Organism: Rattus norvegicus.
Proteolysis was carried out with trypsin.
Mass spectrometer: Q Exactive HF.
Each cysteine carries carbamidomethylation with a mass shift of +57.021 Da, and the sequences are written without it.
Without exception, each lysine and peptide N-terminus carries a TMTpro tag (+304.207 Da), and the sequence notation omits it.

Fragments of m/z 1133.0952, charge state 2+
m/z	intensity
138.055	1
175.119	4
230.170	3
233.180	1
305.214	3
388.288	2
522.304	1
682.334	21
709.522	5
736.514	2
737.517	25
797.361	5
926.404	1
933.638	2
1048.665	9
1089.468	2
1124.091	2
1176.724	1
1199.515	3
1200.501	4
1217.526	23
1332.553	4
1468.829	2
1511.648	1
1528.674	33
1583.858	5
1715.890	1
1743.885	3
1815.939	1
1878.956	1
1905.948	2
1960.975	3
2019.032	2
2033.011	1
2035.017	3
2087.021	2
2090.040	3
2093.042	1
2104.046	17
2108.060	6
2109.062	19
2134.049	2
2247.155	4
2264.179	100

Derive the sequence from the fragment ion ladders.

The precursor sits at m/z 1133.0952 with charge 2+, so the neutral mass is 2264.176 Da.

The y series is read from the C-terminus and starts from water plus a proton (19.018):
y1 175.119: +156.101 = R
y(n) 522.304: +347.185 = an open gap
y(n) 682.334: +160.030 = C(+57.02)
y(n) 797.361: +115.027 = D
y(n) 926.404: +129.043 = E
y(n) 1089.468: +163.064 = Y
y(n) 1217.526: +128.058 = Q
y(n) 1332.553: +115.027 = D
y(n) 1528.674: +196.121 = tentatively P + V, order unknown
From the final y ion to the whole peptide (MH+): 736.51 = K(+304.21) with the terminal +304.21

Beginning at a proton (1.007), read the b ions from the N-terminus:
b1 737.517: +736.510 = K(+304.21) with the terminal +304.21
b3 933.638: +196.121 = tentatively P + V, order unknown
b4 1048.665: +115.027 = D
b5 1176.724: +128.059 = Q
b7 1468.829: +292.105 = tentatively E + Y, order unknown
b8 1583.858: +115.029 = D
b9 1743.885: +160.027 = C(+57.02)

Sequence with mass gaps: K<196.121>DQYEDC<347.185>R.

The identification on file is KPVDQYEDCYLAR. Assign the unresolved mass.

Gap 196.121 -> PV (196.121)
Gap 347.185 -> YLA (347.185)
The peptide's calculated mass is 2264.176 Da.

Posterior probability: 0.99
Ion assignments: [(175.119, "y1"), (522.304, "y4"), (682.334, "y5"), (797.361, "y6"), (926.404, "y7"), (1089.468, "y8"), (1217.526, "y9"), (1332.553, "y10"), (1528.674, "y12"), (737.517, "b1"), (933.638, "b3"), (1048.665, "b4"), (1176.724, "b5"), (1468.829, "b7"), (1583.858, "b8"), (1743.885, "b9"), (1199.515, "y9-H2O"), (1200.501, "y9-NH3"), (1511.648, "y12-NH3"), (709.522, "a1"), (1715.890, "a9"), (1124.091, "precursor-H2O²⁺"), (305.214, "tag ion")]